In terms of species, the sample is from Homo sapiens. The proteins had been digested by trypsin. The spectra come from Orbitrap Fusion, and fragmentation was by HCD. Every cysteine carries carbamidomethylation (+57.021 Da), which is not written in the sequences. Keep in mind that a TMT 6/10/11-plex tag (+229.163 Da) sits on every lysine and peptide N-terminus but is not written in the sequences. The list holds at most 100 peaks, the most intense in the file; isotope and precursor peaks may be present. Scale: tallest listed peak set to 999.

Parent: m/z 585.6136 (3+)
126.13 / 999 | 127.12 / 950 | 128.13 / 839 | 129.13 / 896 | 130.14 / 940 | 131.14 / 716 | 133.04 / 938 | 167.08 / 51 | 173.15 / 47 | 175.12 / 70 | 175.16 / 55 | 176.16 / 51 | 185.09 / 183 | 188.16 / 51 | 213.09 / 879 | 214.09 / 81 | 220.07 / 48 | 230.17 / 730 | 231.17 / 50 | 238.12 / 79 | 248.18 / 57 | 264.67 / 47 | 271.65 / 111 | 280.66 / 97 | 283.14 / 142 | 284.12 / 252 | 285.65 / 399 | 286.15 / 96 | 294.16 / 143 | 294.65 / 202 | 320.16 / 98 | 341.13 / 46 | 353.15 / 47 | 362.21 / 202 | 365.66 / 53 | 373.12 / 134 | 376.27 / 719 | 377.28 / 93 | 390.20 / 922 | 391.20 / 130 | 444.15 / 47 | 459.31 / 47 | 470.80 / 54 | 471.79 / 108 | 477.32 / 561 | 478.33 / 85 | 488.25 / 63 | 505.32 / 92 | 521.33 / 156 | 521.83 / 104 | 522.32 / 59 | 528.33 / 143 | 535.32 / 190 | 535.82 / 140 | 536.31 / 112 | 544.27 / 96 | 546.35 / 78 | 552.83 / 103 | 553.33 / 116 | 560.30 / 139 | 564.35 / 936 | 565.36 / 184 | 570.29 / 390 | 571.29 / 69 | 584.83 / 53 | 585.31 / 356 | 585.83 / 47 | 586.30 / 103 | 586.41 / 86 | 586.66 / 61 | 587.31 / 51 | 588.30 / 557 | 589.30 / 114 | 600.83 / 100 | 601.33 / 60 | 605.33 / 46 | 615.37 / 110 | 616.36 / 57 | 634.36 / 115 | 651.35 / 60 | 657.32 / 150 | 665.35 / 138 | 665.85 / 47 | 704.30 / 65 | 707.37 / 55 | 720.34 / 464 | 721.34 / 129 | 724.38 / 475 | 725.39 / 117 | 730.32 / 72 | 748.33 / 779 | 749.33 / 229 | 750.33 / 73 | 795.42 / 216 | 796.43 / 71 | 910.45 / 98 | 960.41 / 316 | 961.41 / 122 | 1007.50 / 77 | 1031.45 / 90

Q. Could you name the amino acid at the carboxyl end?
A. Lysine (K)

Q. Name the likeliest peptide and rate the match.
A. CPTCPDACSTK (prob. 99%)

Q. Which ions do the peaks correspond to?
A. 376.27 y1+, 477.32 y2+, 564.35 y3+, 724.38 y4+, 795.42 y5+, 910.45 y6+, 1007.50 y7+, 390.20 b1+, 588.30 b3+, 748.33 b4+, 960.41 b6+, 1031.45 b7+, 459.31 y2-H2O+, 546.35 y3-H2O+, 570.29 b3-H2O+, 730.32 b4-H2O+, 362.21 a1+, 560.30 a3+, 720.34 a4+, 185.09 internal-PD-CO, 213.09 internal-PD, 284.12 internal-PDA, 373.12 internal-CPD, 444.15 internal-CPDA, 133.04 C(cam) immonium, 230.17 whole tag, 126.13 reporter, 127.12 reporter, 128.13 reporter, 129.13 reporter, 130.14 reporter, 131.14 reporter, 214.09 internal-PD M+1, 231.17 whole tag M+1, 377.28 y1+ M+1, 391.20 b1+ M+1, 478.33 y2+ M+1, 565.36 y3+ M+1, 571.29 b3-H2O+ M+1, 589.30 b3+ M+1, 721.34 a4+ M+1, 725.39 y4+ M+1, 749.33 b4+ M+1, 750.33 b4+ M+2, 796.43 y5+ M+1, 961.41 b6+ M+1

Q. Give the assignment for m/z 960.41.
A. m/z 960.41 is due to b6+, that is, the first 6 residues (CPTCPD), charge 1+.

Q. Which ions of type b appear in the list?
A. b1, b3, b4, b6 and b7.

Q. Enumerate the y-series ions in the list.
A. y1, y2, y3, y4, y5, y6 and y7.

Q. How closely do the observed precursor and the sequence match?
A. The calculated value is m/z 585.6140, and the resulting error is -0.8 ppm.